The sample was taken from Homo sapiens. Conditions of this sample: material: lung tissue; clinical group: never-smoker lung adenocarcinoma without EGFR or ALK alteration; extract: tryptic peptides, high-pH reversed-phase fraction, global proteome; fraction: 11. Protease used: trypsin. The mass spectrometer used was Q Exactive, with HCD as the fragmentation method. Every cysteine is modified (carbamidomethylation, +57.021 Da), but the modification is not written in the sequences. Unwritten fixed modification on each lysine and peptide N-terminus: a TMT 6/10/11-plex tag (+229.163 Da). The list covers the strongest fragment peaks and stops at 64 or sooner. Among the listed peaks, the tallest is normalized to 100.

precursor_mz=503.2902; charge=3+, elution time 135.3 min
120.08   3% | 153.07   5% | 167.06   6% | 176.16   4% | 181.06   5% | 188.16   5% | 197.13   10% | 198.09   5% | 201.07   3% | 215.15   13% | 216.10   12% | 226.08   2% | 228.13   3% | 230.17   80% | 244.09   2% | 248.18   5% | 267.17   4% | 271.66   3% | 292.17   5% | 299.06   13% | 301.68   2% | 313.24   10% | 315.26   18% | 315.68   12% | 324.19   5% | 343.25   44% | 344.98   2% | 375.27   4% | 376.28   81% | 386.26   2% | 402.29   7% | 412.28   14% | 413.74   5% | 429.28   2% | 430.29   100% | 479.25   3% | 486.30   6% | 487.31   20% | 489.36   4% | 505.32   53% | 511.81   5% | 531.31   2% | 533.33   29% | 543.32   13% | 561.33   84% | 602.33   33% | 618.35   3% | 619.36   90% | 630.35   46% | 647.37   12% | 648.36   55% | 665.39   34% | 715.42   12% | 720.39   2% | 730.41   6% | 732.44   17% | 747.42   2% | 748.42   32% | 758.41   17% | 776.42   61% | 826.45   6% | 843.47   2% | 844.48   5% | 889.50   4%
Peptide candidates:
1) LSMSQLNEK - 99%
Mods: only the fixed ones
Chemical formula: C59[13C]8H116N14[15N]2O20S
Error: +0.4 ppm
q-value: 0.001
Neutral mass: 1506.849 Da
What each peak is: 376.28 = y1 +K, 505.32 = y2 +E, 619.36 = y3 +N, 732.44 = y4 +L, 343.25 = b1 +L, 430.29 = b2 +S, 561.33 = b3 +M, 648.36 = b4 +S, 776.42 = b5 +Q, 889.50 = b6 +L, 487.31 = y2-H2O, 602.33 = y3-NH3, 715.42 = y4-NH3, 843.47 = y5-NH3, 412.28 = b2-H2O, 543.32 = b3-H2O, 630.35 = b4-H2O, 758.41 = b5-H2O, 315.26 = a1, 402.29 = a2, 533.33 = a3, 748.42 = a5, 198.09 = int. SQ-H2O, 216.10 = int. SQ, 226.08 = int. NE-H2O, 228.13 = int. LN, 244.09 = int. NE, 230.17 = cleaved tag